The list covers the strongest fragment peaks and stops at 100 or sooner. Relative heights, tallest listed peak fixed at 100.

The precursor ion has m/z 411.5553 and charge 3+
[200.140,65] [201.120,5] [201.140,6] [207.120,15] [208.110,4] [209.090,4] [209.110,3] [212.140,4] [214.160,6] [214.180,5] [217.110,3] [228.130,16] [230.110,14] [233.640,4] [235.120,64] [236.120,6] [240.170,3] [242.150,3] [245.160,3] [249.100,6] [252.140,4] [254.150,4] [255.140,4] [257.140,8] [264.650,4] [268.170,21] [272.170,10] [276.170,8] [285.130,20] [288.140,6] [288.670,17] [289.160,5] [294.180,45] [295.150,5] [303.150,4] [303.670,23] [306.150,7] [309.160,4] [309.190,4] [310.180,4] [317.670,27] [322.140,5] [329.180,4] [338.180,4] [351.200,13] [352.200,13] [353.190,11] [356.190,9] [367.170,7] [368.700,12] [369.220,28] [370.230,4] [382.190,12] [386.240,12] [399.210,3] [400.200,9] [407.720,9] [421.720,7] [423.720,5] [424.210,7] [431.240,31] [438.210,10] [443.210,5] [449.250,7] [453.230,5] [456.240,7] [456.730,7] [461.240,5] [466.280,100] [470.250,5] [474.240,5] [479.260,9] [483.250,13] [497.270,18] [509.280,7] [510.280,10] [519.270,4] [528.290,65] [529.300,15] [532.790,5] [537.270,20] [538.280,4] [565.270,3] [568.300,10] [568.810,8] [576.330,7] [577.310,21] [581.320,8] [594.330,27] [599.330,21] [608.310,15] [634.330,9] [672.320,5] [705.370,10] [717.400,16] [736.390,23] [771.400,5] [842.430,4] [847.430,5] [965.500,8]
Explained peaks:
294.180	y(2)
431.240	y(3)
528.290	y(4)
264.650	y(4)++
599.330	y(5)
736.390	y(6)
368.700	y(6)++
965.500	y(8)
483.250	y(8)++
532.790	y(9)++
568.300	y(10)++
268.170	b(3)
369.220	b(4)
497.270	b(5)
634.330	b(6)
317.670	b(6)++
705.370	b(7)
353.190	b(7)++
470.250	b(9)++
276.170	y(2)-H2O
510.280	y(4)-H2O
847.430	y(7)-NH3
424.210	y(7)-NH3++
474.240	y(8)-H2O++
351.200	b(4)-H2O
479.260	b(5)-H2O
309.160	b(6)-NH3++
461.240	b(9)-H2O++
240.170	a(3)
329.180	int. VTQ
367.170	int. TQH
382.190	int. PHF
438.210	int. TQHA
Leading candidate: PAVTQHAPHFK
P(correct): 99%
Mods: none | Chemical formula: C57H85N17O14 | Monoisotopic mass: 1231.6462 Da | Precursor error: -1.7 ppm | Share of listed intensity explained: 39% | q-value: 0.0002 | From protein: Thioredoxin-dependent peroxide reductase, mitochondrial (Prdx3, Q9Z0V6) | Taxon: Rattus norvegicus | Residues whose order the peaks leave open: F10-K11

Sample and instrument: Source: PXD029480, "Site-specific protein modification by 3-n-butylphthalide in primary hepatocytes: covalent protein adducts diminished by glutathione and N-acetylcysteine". The sample derives from Rattus norvegicus. The protease used was trypsin. The spectra were recorded on Q Exactive HF-X.